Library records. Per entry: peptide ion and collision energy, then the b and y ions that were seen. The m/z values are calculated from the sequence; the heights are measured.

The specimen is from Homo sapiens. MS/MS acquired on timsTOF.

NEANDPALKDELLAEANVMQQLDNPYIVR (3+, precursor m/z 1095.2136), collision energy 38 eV
(647.388,1.000) y5
(1319.127,0.858) b24++
(954.471,0.783) b18++
(876.457,0.692) y7
(315.130,0.601) b3
(830.927,0.591) y14++
(550.335,0.581) y4
(812.397,0.561) b15++
(623.333,0.556) y10++
(544.200,0.535) b5
(1505.727,0.505) b27++
(559.304,0.490) y9++
(738.387,0.470) y12++
(761.430,0.455) y6
(1555.261,0.444) b28++
(429.173,0.424) b4
(1204.592,0.414) b22++
(641.253,0.399) b6
(1197.538,0.399) b11
(712.357,0.379) b13++
(1367.653,0.369) b25++
(274.187,0.348) y2
(747.875,0.338) b14++
(387.271,0.323) y3
(847.915,0.313) b16++
(1449.185,0.308) b26++
(1148.050,0.298) b21++
(1117.600,0.293) y9
(712.290,0.283) b7
(1310.622,0.283) b12
(1262.105,0.273) b23++
(1245.659,0.268) y10
(1068.496,0.258) b10
(989.541,0.247) y8
(1084.020,0.242) b20++
(953.469,0.222) b9
(688.853,0.207) y11++
(1019.991,0.202) b19++
(1423.706,0.177) b13
(825.374,0.172) b8
(1376.699,0.151) y11

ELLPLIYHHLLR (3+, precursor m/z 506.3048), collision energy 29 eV
(581.348,1.000) y9++
(538.346,0.679) y4
(637.890,0.673) y10++
(338.206,0.630) y5++
(419.738,0.570) y6++
(951.552,0.545) y7
(288.203,0.533) y2
(532.822,0.491) y8++
(838.468,0.442) y6
(675.405,0.406) y5
(476.280,0.327) y7++

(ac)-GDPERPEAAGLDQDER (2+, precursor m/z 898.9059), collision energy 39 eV
(1200.549,1.000) y11
(974.454,0.770) y9
(1250.565,0.620) b12
(304.162,0.610) y2
(547.247,0.570) y4
(823.358,0.480) b7
(1493.650,0.370) b14

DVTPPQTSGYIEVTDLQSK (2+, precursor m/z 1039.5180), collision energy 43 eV
(790.430,1.000) y7
(590.314,0.758) y5
(316.150,0.582) b3
(919.473,0.497) y8
(475.287,0.436) y4
(691.362,0.430) y6
(826.394,0.352) b8
(1032.557,0.345) y9
(739.362,0.279) b7
(1440.722,0.267) y13
(1159.563,0.127) b11

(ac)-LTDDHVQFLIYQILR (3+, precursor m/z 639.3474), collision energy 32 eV
(499.733,1.000) b8++
(692.409,0.711) y5
(880.970,0.635) y14++
(1111.542,0.526) b9
(830.446,0.506) y13++
(1065.646,0.474) y8
(1224.626,0.461) b10
(426.198,0.417) b7++
(1193.704,0.385) y9
(401.287,0.359) y3
(529.346,0.346) y4
(723.331,0.333) b6
(624.262,0.321) b5
(998.458,0.301) b8
(851.389,0.276) b7
(918.577,0.269) y7
(805.493,0.263) y6

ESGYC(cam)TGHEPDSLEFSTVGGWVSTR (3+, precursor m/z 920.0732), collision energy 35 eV
(762.389,1.000) y7
(781.807,0.789) b14++
(525.272,0.502) y10++
(598.807,0.502) y11++
(949.381,0.440) b17++
(861.458,0.426) y8
(855.341,0.411) b15++
(998.915,0.411) b18++
(1049.537,0.393) y10
(617.227,0.342) b11++
(717.286,0.338) b13++
(462.267,0.331) y4
(363.199,0.309) y3
(648.346,0.294) y5
(1055.937,0.294) b20++
(898.857,0.273) b16++
(1021.368,0.273) b9
(1198.510,0.255) b22++
(660.743,0.225) b12++
(1002.477,0.225) y18++
(763.386,0.222) y14++
(1196.606,0.222) y11
(705.368,0.218) y6
(1242.026,0.218) b23++
(1027.426,0.189) b19++
(1161.526,0.167) y21++
(1325.648,0.164) y12
(1320.480,0.153) b12
(1562.606,0.116) b14
(1433.564,0.113) b13
(962.505,0.105) y9

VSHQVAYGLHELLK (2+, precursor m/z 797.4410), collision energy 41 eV
(502.324,1.000) y4
(373.281,0.800) y3
(1221.601,0.646) b11
(809.488,0.608) y7
(452.225,0.592) b4
(639.382,0.577) y5
(785.394,0.546) b7
(551.294,0.516) b5
(324.167,0.500) b3
(1270.715,0.477) y11
(1092.558,0.423) b10
(622.331,0.415) b6
(1142.657,0.408) y10
(1043.588,0.338) y9
(1447.769,0.338) b13
(972.551,0.331) y8

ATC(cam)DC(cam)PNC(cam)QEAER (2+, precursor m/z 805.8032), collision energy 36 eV
(608.180,1.000) b5
(375.199,0.960) y3
(1438.514,0.810) y11
(504.241,0.714) y4
(1003.426,0.675) y8
(632.300,0.611) y5
(448.150,0.587) b4
(1107.365,0.460) b9
(792.331,0.341) y6
(979.307,0.317) b8
(705.233,0.294) b6
(1278.484,0.286) y10
(906.373,0.278) y7
(1236.408,0.278) b10
(1163.457,0.262) y9

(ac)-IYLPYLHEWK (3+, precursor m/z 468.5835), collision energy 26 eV
(486.751,1.000) y7++
(972.494,0.617) y7
(875.441,0.538) y6
(543.293,0.462) y8++
(624.824,0.419) y9++
(712.378,0.375) y5
(599.294,0.357) y4
(438.224,0.325) y6++
(462.235,0.311) y3
(333.192,0.300) y2
(432.249,0.267) b3
(1085.578,0.231) y8